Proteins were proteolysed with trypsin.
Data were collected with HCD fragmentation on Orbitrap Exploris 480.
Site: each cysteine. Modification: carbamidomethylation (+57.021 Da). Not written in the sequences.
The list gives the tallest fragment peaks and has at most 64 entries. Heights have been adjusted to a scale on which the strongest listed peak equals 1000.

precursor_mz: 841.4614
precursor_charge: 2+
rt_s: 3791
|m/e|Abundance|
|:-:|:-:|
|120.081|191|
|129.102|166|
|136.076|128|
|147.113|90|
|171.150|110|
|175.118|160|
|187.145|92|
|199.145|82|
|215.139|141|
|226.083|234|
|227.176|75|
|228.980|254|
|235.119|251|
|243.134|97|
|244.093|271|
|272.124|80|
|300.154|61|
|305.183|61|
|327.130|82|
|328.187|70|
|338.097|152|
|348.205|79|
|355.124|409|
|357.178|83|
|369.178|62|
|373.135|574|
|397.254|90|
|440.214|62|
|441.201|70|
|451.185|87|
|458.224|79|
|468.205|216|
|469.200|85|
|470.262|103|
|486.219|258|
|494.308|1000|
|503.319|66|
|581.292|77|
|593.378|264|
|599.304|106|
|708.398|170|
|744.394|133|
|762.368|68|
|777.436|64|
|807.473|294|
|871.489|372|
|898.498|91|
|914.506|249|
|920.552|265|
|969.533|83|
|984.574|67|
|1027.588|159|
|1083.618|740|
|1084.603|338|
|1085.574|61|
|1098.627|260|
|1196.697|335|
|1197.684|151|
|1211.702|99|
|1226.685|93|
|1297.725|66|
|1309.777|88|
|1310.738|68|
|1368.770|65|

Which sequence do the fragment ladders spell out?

The precursor ion at m/z 841.4614 carries charge 2+, so its neutral mass is 1680.908 Da.

In the y series, reading runs from the C-terminus and begins at water plus a proton (19.018):
y1 147.113: +128.095 = K
y3 397.254: +250.141 = a gap that fits H + L/I (order open)
y4 494.308: +97.054 = P
y5 593.378: +99.070 = V
y6 708.398: +115.020 = D
y7 807.473: +99.075 = V
y8 920.552: +113.079 = L/I
y9 1083.618: +163.066 = Y
y10 1196.697: +113.079 = L/I
y11 1309.777: +113.080 = L/I
From: last y ion; to: whole peptide (MH+); difference: 372.14 = an unassigned stretch

b-ion ladder, read starting at the N-terminus, from a single proton (1.007):
b2 244.093: +243.086 = a gap that fits D + Q, or E + N, or G + W (order open)
b3 373.135: +129.042 = E
b4 486.219: +113.084 = L/I
b5 599.304: +113.085 = L/I
b6 762.368: +163.064 = Y

These steps get as far as {243.086}ELLYLVDVP{250.141}K, leaving the gaps open. Any L could be I.

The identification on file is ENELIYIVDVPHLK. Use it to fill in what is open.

243.086: EN, 243.086 by calculation
250.141: HL, 250.143 by calculation
Peptide mass: 1680.909 Da (calculated).

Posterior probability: 99%
Matched peaks:
| m/z | ion |
|---|---|
| 129.10 | y1-18 |
| 136.08 | imm Y |
| 147.11 | y1 |
| 215.14 | internal EL-28 |
| 226.08 | b2-18 |
| 227.18 | internal LI |
| 235.12 | internal PH |
| 243.13 | internal EL |
| 244.09 | b2 |
| 328.19 | internal IVD |
| 348.21 | internal PHL |
| 355.12 | b3-18 |
| 357.18 | internal NEL |
| 373.14 | b3 |
| 397.25 | y3 |
| 458.22 | a4 |
| 468.21 | b4-18 |
| 470.26 | internal NELI |
| 486.22 | b4 |
| 494.31 | y4 |
| 503.32 | internal LIYI |
| 581.29 | b5-18 |
| 593.38 | y5 |
| 599.30 | b5 |
| 708.40 | y6 |
| 762.37 | b6 |
| 807.47 | y7 |
| 920.55 | y8 |
| 1083.62 | y9 |
| 1196.70 | y10 |
| 1309.78 | y11 |